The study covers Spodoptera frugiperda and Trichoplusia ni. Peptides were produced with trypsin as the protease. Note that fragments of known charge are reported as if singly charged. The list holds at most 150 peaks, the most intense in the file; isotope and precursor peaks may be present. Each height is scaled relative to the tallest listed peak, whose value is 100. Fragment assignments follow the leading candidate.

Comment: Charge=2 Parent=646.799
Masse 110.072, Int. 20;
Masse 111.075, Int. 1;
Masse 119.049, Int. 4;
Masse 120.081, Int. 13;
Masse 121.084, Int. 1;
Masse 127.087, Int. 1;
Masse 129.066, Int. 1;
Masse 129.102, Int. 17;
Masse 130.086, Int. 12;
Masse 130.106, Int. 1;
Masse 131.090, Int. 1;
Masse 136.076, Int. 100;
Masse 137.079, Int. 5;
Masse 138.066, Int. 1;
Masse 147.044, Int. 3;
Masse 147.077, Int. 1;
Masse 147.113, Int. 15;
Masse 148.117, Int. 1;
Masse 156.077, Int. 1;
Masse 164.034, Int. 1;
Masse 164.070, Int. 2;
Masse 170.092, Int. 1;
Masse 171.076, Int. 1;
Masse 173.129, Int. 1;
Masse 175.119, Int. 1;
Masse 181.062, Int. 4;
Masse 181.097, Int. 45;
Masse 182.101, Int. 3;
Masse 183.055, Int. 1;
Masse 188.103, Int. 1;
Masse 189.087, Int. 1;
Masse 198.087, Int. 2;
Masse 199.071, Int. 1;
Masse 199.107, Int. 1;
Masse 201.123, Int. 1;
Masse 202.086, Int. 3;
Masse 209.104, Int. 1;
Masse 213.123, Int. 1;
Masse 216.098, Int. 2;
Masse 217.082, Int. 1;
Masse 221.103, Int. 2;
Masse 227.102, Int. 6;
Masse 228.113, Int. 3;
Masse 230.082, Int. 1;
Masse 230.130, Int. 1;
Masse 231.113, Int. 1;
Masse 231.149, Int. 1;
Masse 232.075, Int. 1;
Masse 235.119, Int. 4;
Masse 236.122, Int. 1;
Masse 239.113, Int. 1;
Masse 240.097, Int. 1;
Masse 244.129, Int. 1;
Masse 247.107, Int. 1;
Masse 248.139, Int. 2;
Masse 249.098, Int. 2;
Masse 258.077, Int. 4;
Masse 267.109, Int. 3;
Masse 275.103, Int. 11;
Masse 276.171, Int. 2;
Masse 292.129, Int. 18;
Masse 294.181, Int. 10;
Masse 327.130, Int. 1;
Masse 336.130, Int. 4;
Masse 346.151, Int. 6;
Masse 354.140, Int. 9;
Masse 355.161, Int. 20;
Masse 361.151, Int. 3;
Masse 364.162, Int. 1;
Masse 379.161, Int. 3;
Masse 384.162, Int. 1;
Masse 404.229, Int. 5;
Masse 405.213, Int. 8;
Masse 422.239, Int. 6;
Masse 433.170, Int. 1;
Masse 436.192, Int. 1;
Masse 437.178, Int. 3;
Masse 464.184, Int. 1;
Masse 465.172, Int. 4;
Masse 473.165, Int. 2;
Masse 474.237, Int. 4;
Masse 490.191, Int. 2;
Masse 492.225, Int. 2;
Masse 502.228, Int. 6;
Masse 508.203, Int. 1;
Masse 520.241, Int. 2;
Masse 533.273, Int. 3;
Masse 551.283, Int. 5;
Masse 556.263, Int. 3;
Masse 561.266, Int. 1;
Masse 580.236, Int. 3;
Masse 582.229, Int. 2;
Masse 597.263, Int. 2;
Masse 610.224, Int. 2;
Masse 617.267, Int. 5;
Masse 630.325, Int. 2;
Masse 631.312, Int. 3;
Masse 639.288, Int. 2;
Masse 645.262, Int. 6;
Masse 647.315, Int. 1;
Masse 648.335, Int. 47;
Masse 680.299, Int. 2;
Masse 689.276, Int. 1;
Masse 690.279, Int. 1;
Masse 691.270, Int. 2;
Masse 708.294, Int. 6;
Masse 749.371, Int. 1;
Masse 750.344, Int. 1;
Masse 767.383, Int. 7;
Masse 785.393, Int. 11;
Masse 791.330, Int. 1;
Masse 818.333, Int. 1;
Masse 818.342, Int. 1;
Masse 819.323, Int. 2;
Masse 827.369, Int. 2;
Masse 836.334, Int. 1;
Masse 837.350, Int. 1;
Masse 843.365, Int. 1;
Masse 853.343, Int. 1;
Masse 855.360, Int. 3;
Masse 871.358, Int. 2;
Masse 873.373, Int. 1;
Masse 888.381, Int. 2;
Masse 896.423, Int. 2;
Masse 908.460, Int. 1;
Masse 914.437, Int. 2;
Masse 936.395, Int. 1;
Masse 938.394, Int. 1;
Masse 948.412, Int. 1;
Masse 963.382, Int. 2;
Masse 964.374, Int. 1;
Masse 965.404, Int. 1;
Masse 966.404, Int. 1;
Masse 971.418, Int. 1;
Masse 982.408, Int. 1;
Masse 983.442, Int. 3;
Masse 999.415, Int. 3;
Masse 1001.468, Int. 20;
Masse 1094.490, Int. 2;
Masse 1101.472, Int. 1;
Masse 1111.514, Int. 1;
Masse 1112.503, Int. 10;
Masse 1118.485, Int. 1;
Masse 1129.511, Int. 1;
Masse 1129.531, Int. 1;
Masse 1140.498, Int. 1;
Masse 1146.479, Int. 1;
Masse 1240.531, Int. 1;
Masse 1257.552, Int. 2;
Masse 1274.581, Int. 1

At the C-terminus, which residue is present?
Lysine, i.e. K.

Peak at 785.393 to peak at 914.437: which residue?
The residue matching the gap of 129.044 is glutamate (E), residue mass 129.043.

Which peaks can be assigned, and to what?
147.11 y1 +K, 294.18 y2 +F, 422.24 y3 +Q, 551.28 y4 +E, 785.39 y6 +HP, 914.44 y7 +E, 1001.47 y8 +S, 1129.53 y9 +Q, 292.13 b2 +YQ, 379.16 b3 +S, 508.20 b4 +E, 871.36 b7 +HPE, 999.42 b8 +Q, 1146.48 b9 +F, 129.10 y1-18, 130.09 y1-17, 276.17 y2-18, 404.23 y3-18, 405.21 y3-17, 533.27 y4-18, 630.33 y5-18, 631.31 y5-17, 767.38 y6-18, 896.42 y7-18, 1111.51 y9-18, 1112.50 y9-17, 556.26 y9-18(2+), 275.10 b2-17, 361.15 b3-18, 490.19 b4-18, 853.34 b7-18, 843.37 a7, 971.42 a8, 1118.49 a9, 188.10 internal QS-28, 189.09 internal SE-28, 198.09 internal QS-18, 199.07 internal SE-18, 199.11 internal PE-28, 216.10 internal QS, 217.08 internal SE, 227.10 internal PE, 235.12 internal HP, 239.11 internal EH-28, 249.10 internal EH-18, 267.11 internal EH, 336.13 internal SEH-18, 346.15 internal EHP-18, 354.14 internal SEH, 355.16 internal PEQ, 364.16 internal EHP, 502.23 internal PEQF, 110.07 H immonium, 120.08 F immonium, 136.08 Y immonium, 111.08 H immonium 13C, 121.08 F immonium 13C, 130.11 y1-18 13C, 131.09 y1-17 13C, 137.08 Y immonium 13C, 148.12 y1 13C, 236.12 internal HP 13C

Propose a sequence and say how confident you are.
YQSEHPEQFK
Estimated confidence: 99%

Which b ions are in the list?
b2, b3, b4, b7, b8 and b9.

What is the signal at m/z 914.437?
m/z 914.437 is due to y7, that is, the last 7 residues (EHPEQFK), charge 1+.

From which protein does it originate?
NADH-cytochrome b5 reductase (SFRICE_012437, A0A2H1VVY9, Spodoptera frugiperda), residues 251 to 260 (shared; other genes: 1).